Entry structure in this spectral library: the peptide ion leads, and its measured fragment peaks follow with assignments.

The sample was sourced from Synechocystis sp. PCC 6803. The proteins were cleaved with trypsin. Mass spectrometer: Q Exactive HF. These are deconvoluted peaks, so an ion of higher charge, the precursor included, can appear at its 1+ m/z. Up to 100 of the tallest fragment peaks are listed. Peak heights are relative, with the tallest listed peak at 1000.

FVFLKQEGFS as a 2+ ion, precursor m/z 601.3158
120.081 <1000> "imm(F)"
219.149 <668> "a2"
247.144 <251> "b2"
955.487 <158> "y8"
695.334 <116> "y6"
129.102 <99>
106.050 <79> "y1"
394.212 <73> "b3"
590.293 <71>
703.376 <70>
133.086 <42>
850.443 <41>
123.081 <38>
253.118 <35> "y2"
133.043 <35>
646.355 <34>
635.385 <30> "b5"
949.513 <28> "b8"
462.198 <27> "internal-QEGF"
705.047 <26>
808.417 <25> "y7"
549.229 <25> "y5-H2O"
103.039 <24>
177.102 <24> "internal-GF-CO"
233.164 <21>
750.412 <21>
517.313 <21> "internal-FLKQ"
326.171 <20>
205.097 <20> "internal-GF"
567.240 <20> "y5"
301.815 <19>
705.081 <19>
201.123 <16>
562.298 <15>
446.178 <15>
203.139 <15>
177.112 <14>
822.450 <14>
136.076 <14>
389.254 <14> "internal-FLK"
618.287 <13>
315.129 <13> "internal-QEG"
948.515 <12>
242.186 <11> "internal-LK"
417.176 <11>
349.191 <11>
556.306 <11>
155.070 <11>
657.216 <11>
105.034 <10>
258.108 <10> "internal-QE"
674.245 <10>
695.230 <10>
917.260 <10>
Probability: 0.99

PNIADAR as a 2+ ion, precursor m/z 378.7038
246.156 <1000> "y2"
659.346 <604> "y6"
212.103 <588> "b2"
545.304 <337> "y5"
432.219 <240> "y4"
642.319 <142> "y6-NH3"
361.182 <132> "y3"
184.108 <113> "a2"
167.081 <112>
280.165 <94>
215.467 <90>
175.119 <81> "y1"
325.187 <70> "b3"
172.989 <64>
351.202 <63>
115.087 <52>
200.139 <43> "internal-NI-CO"
229.129 <37> "y2-NH3"
195.076 <34> "b2-NH3"
308.807 <31>
158.092 <31> "y1-NH3"
125.071 <30>
228.134 <29> "internal-NI"
230.023 <29>
189.992 <26>
396.733 <23>
625.293 <23>
511.250 <22> "b5"
555.288 <22>
344.156 <20> "y3-NH3"
296.976 <19>
301.829 <18>
123.081 <18>
169.086 <18>
308.160 <18> "b3-NH3"
266.958 <18>
236.878 <17>
494.223 <17> "b5-NH3"
396.808 <17>
326.818 <16>
191.000 <16>
222.018 <15>
313.150 <15>
306.813 <14>
109.065 <14>
210.033 <14>
112.076 <13>
247.153 <12>
111.081 <11>
101.060 <11>
112.087 <11> "imm(R-NH3)"
244.039 <11>
116.071 <11>
188.984 <10>
103.021 <10>
185.997 <10>
188.013 <10>
Probability: 0.99